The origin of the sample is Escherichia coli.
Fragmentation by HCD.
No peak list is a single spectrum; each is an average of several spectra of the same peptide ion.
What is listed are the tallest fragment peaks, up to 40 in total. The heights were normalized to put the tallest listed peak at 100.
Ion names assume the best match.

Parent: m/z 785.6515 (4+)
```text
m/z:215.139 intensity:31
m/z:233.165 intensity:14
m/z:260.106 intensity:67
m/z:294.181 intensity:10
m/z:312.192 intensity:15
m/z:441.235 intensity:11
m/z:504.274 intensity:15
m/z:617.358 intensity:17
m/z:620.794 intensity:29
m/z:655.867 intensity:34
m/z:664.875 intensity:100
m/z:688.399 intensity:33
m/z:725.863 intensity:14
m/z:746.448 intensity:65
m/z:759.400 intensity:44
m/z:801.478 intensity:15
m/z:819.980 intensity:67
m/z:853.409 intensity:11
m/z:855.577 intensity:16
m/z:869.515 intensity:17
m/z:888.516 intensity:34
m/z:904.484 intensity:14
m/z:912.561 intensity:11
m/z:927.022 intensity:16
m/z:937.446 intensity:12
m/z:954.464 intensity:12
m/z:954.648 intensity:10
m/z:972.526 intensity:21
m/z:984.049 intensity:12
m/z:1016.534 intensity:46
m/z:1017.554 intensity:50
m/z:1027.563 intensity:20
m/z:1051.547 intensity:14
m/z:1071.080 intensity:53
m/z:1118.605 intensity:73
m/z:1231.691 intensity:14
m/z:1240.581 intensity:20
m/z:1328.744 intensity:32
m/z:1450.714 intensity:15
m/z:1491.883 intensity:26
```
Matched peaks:
y14^2 746.448
y15^2 819.980
y8 855.577
y16^2 869.515
y17^2 927.022
y9 954.648
y18^2 984.049
y19^2 1027.563
y20^2 1071.080
y14 1491.883
Call: PN(+0.98)DDVNKSQSSNDVFPTAMHVAALLALRK - about even or PNDDVN(+0.98)KSQSSNDVFPTAMHVAALLALRK - about even
The fragments leave the site open.
Species: Escherichia coli